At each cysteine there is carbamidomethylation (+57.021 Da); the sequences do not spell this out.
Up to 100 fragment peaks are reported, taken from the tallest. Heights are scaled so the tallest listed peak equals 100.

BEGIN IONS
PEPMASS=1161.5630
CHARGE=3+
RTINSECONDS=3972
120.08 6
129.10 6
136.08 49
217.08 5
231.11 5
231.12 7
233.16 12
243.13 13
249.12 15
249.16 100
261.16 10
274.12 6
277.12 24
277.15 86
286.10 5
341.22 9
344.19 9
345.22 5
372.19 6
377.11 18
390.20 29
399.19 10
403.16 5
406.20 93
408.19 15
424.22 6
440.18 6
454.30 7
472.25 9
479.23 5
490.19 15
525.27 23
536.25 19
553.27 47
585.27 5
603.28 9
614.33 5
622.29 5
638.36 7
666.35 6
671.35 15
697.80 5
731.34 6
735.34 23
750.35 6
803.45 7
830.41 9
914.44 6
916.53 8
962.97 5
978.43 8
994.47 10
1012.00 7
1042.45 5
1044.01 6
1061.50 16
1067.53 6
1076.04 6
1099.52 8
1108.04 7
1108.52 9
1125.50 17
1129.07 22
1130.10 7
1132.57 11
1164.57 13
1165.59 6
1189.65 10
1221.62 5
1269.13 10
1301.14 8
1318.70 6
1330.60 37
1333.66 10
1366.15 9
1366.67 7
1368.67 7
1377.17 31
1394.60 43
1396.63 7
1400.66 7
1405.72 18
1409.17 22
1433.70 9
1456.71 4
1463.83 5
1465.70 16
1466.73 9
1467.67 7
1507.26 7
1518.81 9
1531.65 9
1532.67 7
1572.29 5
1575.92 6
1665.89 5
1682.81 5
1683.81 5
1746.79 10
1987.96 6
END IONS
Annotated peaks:
mz,ion
261.16,y2+
408.19,y3+
479.23,y4+
536.25,y5+
735.34,y7+
978.43,y10+
1125.50,y11+
1394.60,y14+
697.80,y14++
1531.65,y15+
1746.79,y17+
994.47,y19++
1044.01,y20++
1108.04,y21++
1164.57,y22++
1301.14,y24++
1409.17,y26++
1465.70,y27++
277.15,b2+
406.20,b3+
553.27,b4+
666.35,b5+
1042.45,b8+
129.10,y1-H2O+
344.19,y3-CH4SO+
472.25,y5-CH4SO+
671.35,y7-CH4SO+
914.44,y10-CH4SO+
1061.50,y11-CH4SO+
1330.60,y14-CH4SO+
1012.00,y20-CH4SO++
1076.04,y21-CH4SO++
1099.52,y21-NH3++
1132.57,y22-CH4SO++
1269.13,y24-CH4SO++
1377.17,y26-CH4SO++
1400.66,y26-NH3++
1433.70,y27-CH4SO++
1456.71,y27-H2O++
1366.15,b24-NH3++
249.16,a2+
525.27,a4+
638.36,a5+
217.08,internal SE
243.13,internal LE
249.12,internal EF-CO
274.12,internal CI
277.12,internal EF
341.22,internal IQV
372.19,internal LEF-H2O
377.11,internal SEC
390.20,internal LEF
403.16,internal ECI
454.30,internal IIQV
490.19,internal ISEC
120.08,immonium F
136.08,immonium Y
Best hit: YLEFISECIIQVLQSKHPGDFGADAQGAM(+15.99)NK (very high)
Mods: oxidation on M29
Matched intensity: 76%
Cleavages seen: 20 of 30

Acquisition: Sample organism: Homo sapiens. Recorded for this sample: clinical group: histologically normal; time: fetal; material: heart; extract: basic reversed-phase peptide fractionation; method: basic reversed-phase fractionation, LTQ Orbitrap Elite; fraction: 15. Digestion: trypsin. The data were collected using HCD fragmentation.